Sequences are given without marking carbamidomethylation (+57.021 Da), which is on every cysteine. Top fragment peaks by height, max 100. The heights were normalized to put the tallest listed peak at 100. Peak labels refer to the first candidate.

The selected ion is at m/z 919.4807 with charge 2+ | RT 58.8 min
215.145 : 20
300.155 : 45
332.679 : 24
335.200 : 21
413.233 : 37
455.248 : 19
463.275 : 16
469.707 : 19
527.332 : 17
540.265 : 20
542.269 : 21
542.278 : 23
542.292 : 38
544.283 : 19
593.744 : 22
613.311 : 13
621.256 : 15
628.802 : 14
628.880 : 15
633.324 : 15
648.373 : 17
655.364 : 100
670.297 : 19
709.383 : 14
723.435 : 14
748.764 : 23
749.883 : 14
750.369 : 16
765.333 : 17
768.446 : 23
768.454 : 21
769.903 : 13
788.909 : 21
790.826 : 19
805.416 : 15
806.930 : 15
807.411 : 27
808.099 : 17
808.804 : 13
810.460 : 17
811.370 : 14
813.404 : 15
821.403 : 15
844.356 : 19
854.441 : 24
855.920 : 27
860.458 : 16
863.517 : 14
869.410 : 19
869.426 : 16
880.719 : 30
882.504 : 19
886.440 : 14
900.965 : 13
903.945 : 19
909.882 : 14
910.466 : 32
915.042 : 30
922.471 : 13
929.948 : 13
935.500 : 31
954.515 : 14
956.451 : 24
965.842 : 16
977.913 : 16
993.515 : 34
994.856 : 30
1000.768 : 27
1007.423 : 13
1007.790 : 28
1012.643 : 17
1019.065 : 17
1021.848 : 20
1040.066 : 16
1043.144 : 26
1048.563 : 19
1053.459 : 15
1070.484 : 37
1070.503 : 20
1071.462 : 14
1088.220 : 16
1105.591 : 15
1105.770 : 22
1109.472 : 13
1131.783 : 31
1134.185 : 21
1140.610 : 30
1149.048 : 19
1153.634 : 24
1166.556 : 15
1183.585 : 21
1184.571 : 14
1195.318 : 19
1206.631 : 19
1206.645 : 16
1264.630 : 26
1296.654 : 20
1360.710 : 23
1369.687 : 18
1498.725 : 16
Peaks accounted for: 300.155 -> b3; 413.233 -> b4; 542.278 -> b5; 613.311 -> y5; 655.364 -> b6; 768.454 -> b7; 769.903 -> y14(2+); 805.416 -> y15(2+); 869.426 -> y8; 882.504 -> b8; 910.466 -> prec-18(2+); 956.451 -> y9; 1053.459 -> y10-17; 1070.503 -> y10; 1166.556 -> y11-17; 1183.585 -> y11; 1296.654 -> y12
Assignment: DLALEILNSGQAYTAMK [almost certain]
Modified residues: none; Calculated mass: 1836.9292 Da; Mass error: +9.6 ppm; Share of listed intensity explained: 22%; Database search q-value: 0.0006; Protein match: AMP phosphorylase (NEF87_004614, A0ABY6I0V2); Residues: 387-403; Taxon: Candidatus Lokiarchaeum; Neutral mass: 1836.947 Da; Residues the ladder does not order: D1-L2, G10-A12, Y13-K17

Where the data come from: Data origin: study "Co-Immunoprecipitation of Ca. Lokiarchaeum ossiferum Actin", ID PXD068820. The sample is from Candidatus Lokiarchaeum ossiferum. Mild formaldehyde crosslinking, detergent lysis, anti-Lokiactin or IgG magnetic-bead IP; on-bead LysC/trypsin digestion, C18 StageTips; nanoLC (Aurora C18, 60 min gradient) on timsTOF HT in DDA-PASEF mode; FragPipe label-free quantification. Sample conditions: material: formaldehyde-crosslinked cell lysate; treatment: anti-Lokiactin antibody pull-down; extract: immunoprecipitation, on-bead digest. The protease used was trypsin. Recorded on timsTOF HT.